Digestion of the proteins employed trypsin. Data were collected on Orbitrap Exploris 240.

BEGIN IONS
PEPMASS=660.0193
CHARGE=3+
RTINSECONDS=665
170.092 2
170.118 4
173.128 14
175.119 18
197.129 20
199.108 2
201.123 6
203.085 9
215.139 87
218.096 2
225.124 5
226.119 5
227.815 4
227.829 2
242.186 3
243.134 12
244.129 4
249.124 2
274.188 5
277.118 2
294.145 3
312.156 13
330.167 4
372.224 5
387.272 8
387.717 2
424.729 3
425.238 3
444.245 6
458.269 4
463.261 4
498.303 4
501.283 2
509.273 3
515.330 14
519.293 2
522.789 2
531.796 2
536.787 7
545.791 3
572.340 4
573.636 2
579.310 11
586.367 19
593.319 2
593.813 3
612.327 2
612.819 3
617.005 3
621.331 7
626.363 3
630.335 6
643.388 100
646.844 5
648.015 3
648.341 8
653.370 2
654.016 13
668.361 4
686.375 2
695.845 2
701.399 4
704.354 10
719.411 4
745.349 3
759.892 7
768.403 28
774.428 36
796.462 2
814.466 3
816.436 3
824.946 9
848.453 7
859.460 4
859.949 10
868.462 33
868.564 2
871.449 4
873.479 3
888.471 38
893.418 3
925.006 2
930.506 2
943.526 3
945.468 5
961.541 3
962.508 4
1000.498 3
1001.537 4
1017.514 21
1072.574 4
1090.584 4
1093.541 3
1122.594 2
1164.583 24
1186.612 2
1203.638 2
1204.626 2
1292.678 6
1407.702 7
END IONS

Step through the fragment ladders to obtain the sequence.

The precursor at m/z 660.0193, charge 3+, has a neutral mass of 1977.036 Da.

y ladder from the C-terminus, baseline water + proton = 19.018:
y1 175.119: +156.101 = R
y2 274.188: +99.069 = V
y3 387.272: +113.084 = L/I
y4 515.330: +128.058 = Q
y5 586.367: +71.037 = A
y6 643.388: +57.021 = G
y7 774.428: +131.040 = M
y8 888.471: +114.043 = N
y9 1017.514: +129.043 = E
y10 1164.583: +147.069 = F
y11 1292.678: +128.095 = K
y12 1407.702: +115.024 = D
What is left from the last y ion to MH+: 570.34 = a gap, left open

The b series is read from the N-terminus and starts from a proton (1.007):
b2 243.134: +242.127 = a gap (could be E + L/I, or K + N, in either order)
b3 330.167: +87.033 = S
b? 686.375: +356.208 = a gap, left open
b? 814.466: +128.091 = K
b? 961.541: +147.075 = F
b? 1090.584: +129.043 = E
b? 1204.626: +114.042 = N

Across the two ladders, b 330.167 to the complement of y 1407.702: 241.18 = a gap (could be K + L/I, in either order)

Result: [242.127]S[241.18]DKFENMGAQLVR, incomplete where a mass is shown. Mass does not tell L from I, so L stands for either.

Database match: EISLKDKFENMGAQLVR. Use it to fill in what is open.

242.127: EI, 242.127 by calculation
241.18: LK, 241.179 by calculation
Calculated mass 1977.035 Da; observed 1977.036 Da.

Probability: 0.99
Assigned peaks:
* 173.128 = int IS-CO
* 175.119 = y1
* 201.123 = int IS
* 215.139 = a2
* 225.124 = b2-H2O
* 242.186 = int LK
* 243.134 = b2
* 244.129 = int KD
* 249.124 = int FE-CO
* 274.188 = y2
* 277.118 = int FE
* 312.156 = b3-H2O
* 330.167 = b3
* 372.224 = int KDK
* 387.272 = y3
* 387.717 = y7^2
* 425.238 = b4-H2O
* 444.245 = int SLKD
* 498.303 = y4-NH3
* 515.330 = y4
* 519.293 = int KDKF
* 536.787 = b9-H2O^2
* 545.791 = b9^2
* 579.310 = y15^3
* 586.367 = y5
* 593.813 = b10-H2O^2
* 617.005 = y16^3
* 626.363 = y6-NH3
* 643.388 = y6
* 646.844 = y11^2
* 654.016 = precursor-H2O^3
* 668.361 = b6-H2O
* 686.375 = b6
* 695.845 = y12-NH3^2
* 704.354 = y12^2
* 759.892 = y13-NH3^2
* 768.403 = y13^2
* 774.428 = y7
* 796.462 = b7-H2O
* 814.466 = b7
* 816.436 = y14-NH3^2
* 824.946 = y14^2
* 859.460 = y15-H2O^2
* 859.949 = y15-NH3^2
* 868.462 = y15^2
* 871.449 = y8-NH3
* 888.471 = y8
* 925.006 = y16^2
* 943.526 = b8-H2O
* 961.541 = b8
* 1017.514 = y9
* 1072.574 = b9-H2O
* 1090.584 = b9
* 1164.583 = y10
* 1186.612 = b10-H2O
* 1204.626 = b10
* 1292.678 = y11
* 1407.702 = y12
Further peaks fit a co-eluting peptide: RIEFEVVGATTP (2+), giving b7 873.479, b8 930.506, b9 1001.537, b11 1203.638